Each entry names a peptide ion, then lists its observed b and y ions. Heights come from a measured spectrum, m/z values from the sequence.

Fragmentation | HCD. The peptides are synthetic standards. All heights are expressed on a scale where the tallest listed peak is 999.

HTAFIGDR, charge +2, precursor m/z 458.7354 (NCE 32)
175.119 644 y(1)+
239.114 724 b(2)+
290.146 16 y(2)+
304.164 8 y(5)++
310.151 43 b(3)+
347.167 127 y(3)+
457.219 64 b(4)+
460.251 145 y(4)+
570.303 20 b(5)+
607.320 284 y(5)+
627.325 7 b(6)+
678.357 999 y(6)+
742.352 30 b(7)+
779.405 959 y(7)+

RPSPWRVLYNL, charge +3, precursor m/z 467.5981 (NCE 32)
132.102 260 y(1)+
246.145 22 y(2)+
254.161 82 b(2)+
341.193 51 b(3)+
390.717 271 b(6)++
440.251 330 b(7)++
496.793 999 b(8)++
578.325 555 b(9)++
621.361 297 y(5)+
624.325 22 b(5)+
635.346 833 b(10)++
963.541 11 y(7)+

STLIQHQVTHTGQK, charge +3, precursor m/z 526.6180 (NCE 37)
147.113 264 y(1)+
189.087 669 b(2)+
275.171 78 y(2)+
285.653 80 y(5)++
302.171 186 b(3)+
332.193 403 y(3)+
336.177 47 y(6)++
433.241 680 y(4)+
449.741 29 y(8)++
518.270 999 y(9)++
570.299 388 y(5)+
582.299 192 y(10)++
638.841 487 y(11)++
671.347 673 y(6)+
680.373 17 b(6)+
695.383 459 y(12)++
745.907 47 y(13)++
770.416 677 y(7)+
808.431 56 b(7)+
898.474 526 y(8)+
1035.533 572 y(9)+
1163.592 75 y(10)+

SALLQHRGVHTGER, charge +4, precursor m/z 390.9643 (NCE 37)
159.076 516 b(2)+
175.119 999 y(1)+
231.619 13 y(4)++
272.160 45 b(3)+
300.148 103 y(5)++
304.162 24 y(2)+
349.683 23 y(6)++
350.185 22 y(9)+++
361.183 453 y(3)+
378.193 40 y(7)++
392.871 46 y(10)+++
430.566 100 y(11)+++
456.244 155 y(8)++
462.231 823 y(4)+
524.773 746 y(9)++
550.310 86 b(10)++
588.803 813 y(10)++
599.290 310 y(5)+
645.345 564 y(11)++
698.358 88 y(6)+
701.887 38 y(12)++
755.379 419 y(7)+

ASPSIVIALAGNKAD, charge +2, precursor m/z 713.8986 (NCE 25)
134.045 31 y(1)+
159.076 67 b(2)+
205.082 76 y(2)+
256.129 6 b(3)+
333.177 53 y(3)+
343.161 63 b(4)+
447.220 44 y(4)+
456.245 117 b(5)+
504.241 327 y(5)+
555.314 285 b(6)+
575.278 321 y(6)+
611.861 69 b(13)++
634.864 999 y(13)++
647.380 62 b(14)++
668.398 183 b(7)+
678.380 26 y(14)++
688.362 234 y(7)+
739.435 156 b(8)+
759.400 347 y(8)+
852.519 97 b(9)+
872.484 350 y(9)+
923.556 88 b(10)+
971.552 366 y(10)+
980.578 16 b(11)+
1084.636 57 y(11)+
1094.620 17 b(12)+
1171.668 46 y(12)+
1222.715 18 b(13)+
1268.721 62 y(13)+

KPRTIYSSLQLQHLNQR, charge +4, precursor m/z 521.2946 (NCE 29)
175.119 30 y(1)+
242.156 30 b(4)++
298.698 36 b(5)++
303.178 17 y(2)+
334.185 96 y(5)++
380.229 72 b(6)++
383.888 21 y(9)+++
398.215 23 y(6)++
412.898 8 y(10)+++
417.220 101 y(3)+
423.745 42 b(7)++
441.909 13 y(11)+++
454.757 81 y(7)++
467.261 36 b(8)++
496.264 15 y(12)+++
518.291 29 b(13)+++
518.786 108 y(8)++
523.803 92 b(9)++
530.305 137 y(4)+
575.328 110 y(9)++
587.833 89 b(10)++
596.388 35 b(5)+
618.844 157 y(10)++
619.674 18 y(15)+++
644.375 70 b(11)++
652.025 999 y(16)+++
662.360 241 y(11)++
667.363 178 y(5)+
708.404 38 b(12)++
743.892 76 y(12)++
759.451 21 b(6)+
776.933 9 b(13)++
795.422 68 y(6)+
890.497 10 b(15)++
908.506 31 y(7)+
1036.565 11 y(8)+
1046.599 22 b(9)+
1287.742 10 b(11)+

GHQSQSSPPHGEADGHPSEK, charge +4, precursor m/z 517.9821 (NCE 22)
195.088 299 b(2)+
323.146 130 b(3)+
327.664 755 y(6)++
453.209 445 y(13)+++
460.240 291 y(4)+
482.220 61 y(14)+++
511.231 137 y(15)+++
513.728 999 y(10)++
537.229 339 b(16)+++
582.257 92 y(11)++
582.927 174 y(17)+++
625.614 267 y(18)+++
630.784 171 y(12)++
641.605 126 b(19)+++
679.310 367 y(13)++
708.300 420 b(14)++
712.301 116 b(7)+
722.826 76 y(14)++
766.342 119 y(15)++

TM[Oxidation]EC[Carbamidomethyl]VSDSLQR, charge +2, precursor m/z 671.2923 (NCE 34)
175.119 261 y(1)+
249.090 519 b(2)+
303.178 96 y(2)+
378.133 256 b(3)+
416.262 45 y(3)+
503.294 429 y(4)+
538.164 104 b(4)+
618.321 179 y(5)+
705.353 936 y(6)+
804.421 490 y(7)+
964.452 545 y(8)+
1093.494 999 y(9)+

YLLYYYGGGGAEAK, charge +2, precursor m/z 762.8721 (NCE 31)
147.113 73 y(1)+
218.150 62 y(2)+
277.155 999 b(2)+
347.193 43 y(3)+
390.239 282 b(3)+
405.193 6 y(9)++
418.230 38 y(4)+
475.251 49 y(5)+
486.725 8 y(10)++
532.273 57 y(6)+
553.302 48 b(4)+
589.294 123 y(7)+
646.315 439 y(8)+
716.365 15 b(5)+
809.379 535 y(9)+
972.442 509 y(10)+
1135.505 431 y(11)+
1248.589 250 y(12)+